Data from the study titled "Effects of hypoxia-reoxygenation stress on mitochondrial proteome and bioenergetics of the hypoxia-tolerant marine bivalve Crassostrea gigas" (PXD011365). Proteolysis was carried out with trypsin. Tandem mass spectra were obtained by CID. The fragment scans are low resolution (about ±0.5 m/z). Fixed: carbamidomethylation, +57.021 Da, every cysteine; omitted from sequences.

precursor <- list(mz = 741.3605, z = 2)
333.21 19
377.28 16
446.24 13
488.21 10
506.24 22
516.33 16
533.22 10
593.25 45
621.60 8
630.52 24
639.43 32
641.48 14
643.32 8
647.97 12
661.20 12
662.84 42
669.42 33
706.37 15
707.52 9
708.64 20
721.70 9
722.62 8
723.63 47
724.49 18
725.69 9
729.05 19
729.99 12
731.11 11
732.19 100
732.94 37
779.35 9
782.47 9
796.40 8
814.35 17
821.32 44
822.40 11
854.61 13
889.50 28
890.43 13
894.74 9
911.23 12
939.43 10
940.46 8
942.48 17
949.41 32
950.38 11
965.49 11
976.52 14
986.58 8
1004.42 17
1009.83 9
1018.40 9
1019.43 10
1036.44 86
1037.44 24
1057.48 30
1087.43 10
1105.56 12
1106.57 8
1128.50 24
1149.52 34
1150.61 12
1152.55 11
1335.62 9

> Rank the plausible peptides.
  GFQLSQDLSETEK	99%

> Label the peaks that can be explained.
333.21 = b3, 377.28 = y3, 446.24 = b4, 488.21 = y4-H2O, 506.24 = y4, 533.22 = b5, 593.25 = y5, 639.43 = y11 2+, 643.32 = b6-H2O, 661.20 = b6, 706.37 = y6, 707.52 = y6 M+1, 732.19 = prec-H2O 2+, 821.32 = y7, 822.40 = y7 M+1, 889.50 = b8, 890.43 = b8 M+1, 949.41 = y8, 950.38 = y8 M+1, 976.52 = b9, 1018.40 = y9-H2O, 1019.43 = y9-NH3, 1036.44 = y9, 1037.44 = y9 M+1, 1087.43 = b10-H2O, 1105.56 = b10, 1106.57 = b10 M+1, 1149.52 = y10, 1150.61 = y10 M+1, 1335.62 = b12